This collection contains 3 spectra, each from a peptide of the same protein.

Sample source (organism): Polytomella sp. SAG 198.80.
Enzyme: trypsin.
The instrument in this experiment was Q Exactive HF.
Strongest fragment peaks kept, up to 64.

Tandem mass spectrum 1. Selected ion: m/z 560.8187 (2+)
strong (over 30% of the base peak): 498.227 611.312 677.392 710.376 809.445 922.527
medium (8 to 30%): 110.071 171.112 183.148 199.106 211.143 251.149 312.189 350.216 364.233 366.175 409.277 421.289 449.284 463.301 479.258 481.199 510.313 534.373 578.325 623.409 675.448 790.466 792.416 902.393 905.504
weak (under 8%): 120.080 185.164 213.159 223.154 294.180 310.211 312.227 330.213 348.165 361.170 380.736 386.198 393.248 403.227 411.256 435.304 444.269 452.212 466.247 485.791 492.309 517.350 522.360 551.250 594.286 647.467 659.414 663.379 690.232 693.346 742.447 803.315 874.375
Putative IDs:
1) TPIVVLHLDN [very high]
Peaks accounted for: {"809.45": "y7", "498.23": "y4", "922.53": "y8", "710.38": "y6", "611.31": "y5", "449.28": "internal-VVLH", "350.22": "internal-VLH", "251.15": "internal-LH", "183.15": "internal-PI-CO", "479.26": "internal-LHLD", "792.42": "y7-NH3", "312.19": "b3", "171.11": "a2", "366.18": "internal-HLD", "463.30": "internal-VLHL", "623.41": "b6", "211.14": "internal-PI", "199.11": "b2", "481.20": "y4-NH3", "905.50": "y8-NH3", "409.28": "internal-PIVV", "364.23": "internal-LHL", "110.07": "immonium H", "310.21": "internal-PIV", "522.36": "internal-PIVVL", "659.41": "internal-PIVVLH", "223.15": "internal-LH-CO", "594.29": "y5-NH3", "411.26": "b4", "312.23": "internal-IVV", "693.35": "y6-NH3", "294.18": "b3-H2O", "742.45": "b7-H2O", "185.16": "internal-IV-CO", "361.17": "y3", "213.16": "internal-IV", "380.74": "b7^2+", "393.25": "b4-H2O", "492.31": "b5-H2O", "485.79": "b9-H2O^2+"}

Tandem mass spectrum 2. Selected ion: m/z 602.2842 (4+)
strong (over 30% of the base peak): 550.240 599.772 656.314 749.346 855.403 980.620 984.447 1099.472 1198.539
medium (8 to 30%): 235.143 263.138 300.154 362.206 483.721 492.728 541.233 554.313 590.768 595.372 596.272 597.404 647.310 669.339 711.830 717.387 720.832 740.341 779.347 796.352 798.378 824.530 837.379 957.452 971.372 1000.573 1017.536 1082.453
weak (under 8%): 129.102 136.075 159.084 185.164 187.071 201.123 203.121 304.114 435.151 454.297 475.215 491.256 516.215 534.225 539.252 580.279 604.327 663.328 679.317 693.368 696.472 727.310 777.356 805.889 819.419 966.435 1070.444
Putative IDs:
1) YVVMSTDLGELVDEGEDNRHK [very high]
Peaks accounted for: {"1099.47": "y9", "749.35": "y13^2+", "855.40": "y7", "599.77": "y10^2+", "1198.54": "y10", "984.45": "y8", "656.31": "y11^2+", "550.24": "y9^2+", "796.35": "b7", "554.31": "y4", "492.73": "y8^2+", "541.23": "y9-H2O^2+", "669.34": "y5", "362.21": "b3", "798.38": "y6", "720.83": "y12^2+", "263.14": "b2", "647.31": "y11-H2O^2+", "235.14": "a2", "483.72": "y8-H2O^2+", "1082.45": "y9-NH3", "711.83": "y12-H2O^2+", "300.15": "internal-LGE", "740.34": "y13-H2O^2+", "590.77": "y10-H2O^2+", "966.44": "y8-H2O", "136.08": "immonium Y", "805.89": "y14^2+", "435.15": "internal-MSTD", "187.07": "internal-GE", "580.28": "b5", "304.11": "internal-STD", "129.10": "y1-H2O"}

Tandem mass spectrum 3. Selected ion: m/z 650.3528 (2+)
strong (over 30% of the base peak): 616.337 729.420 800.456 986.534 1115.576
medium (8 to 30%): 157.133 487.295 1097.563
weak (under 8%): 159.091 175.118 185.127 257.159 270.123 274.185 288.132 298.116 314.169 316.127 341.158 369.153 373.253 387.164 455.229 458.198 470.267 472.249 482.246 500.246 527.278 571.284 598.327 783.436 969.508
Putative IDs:
1) AIEWAIENVVR [very high]
Peaks accounted for: {"800.46": "y7", "986.53": "y8", "1115.58": "y9", "729.42": "y6", "616.34": "y5", "1097.56": "y9-H2O", "487.30": "y4", "157.13": "a2", "185.13": "b2", "314.17": "b3", "969.51": "y8-NH3", "598.33": "y5-H2O", "369.15": "internal-EWA-H2O", "298.12": "internal-EW-H2O", "500.25": "b4", "783.44": "y7-NH3", "175.12": "y1", "288.13": "internal-EW-CO", "159.09": "immonium W", "387.16": "internal-EWA", "470.27": "y4-NH3", "571.28": "b5", "316.13": "internal-EW", "274.19": "y2", "472.25": "a4", "373.25": "y3", "257.16": "y2-NH3"}

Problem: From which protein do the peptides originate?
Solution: UspA domain-containing protein (PPAR00522_LOCUS14004, A0A7S0VC41, Polytomella parva).

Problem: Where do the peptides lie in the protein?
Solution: AIEWAIENVVR (18-28), YVVMSTDLGELVDEGEDNRHK (44-64), TPIVVLHLDN (156-165).

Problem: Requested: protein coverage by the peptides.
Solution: They cover 25% of the protein, 42 of its 165 residues.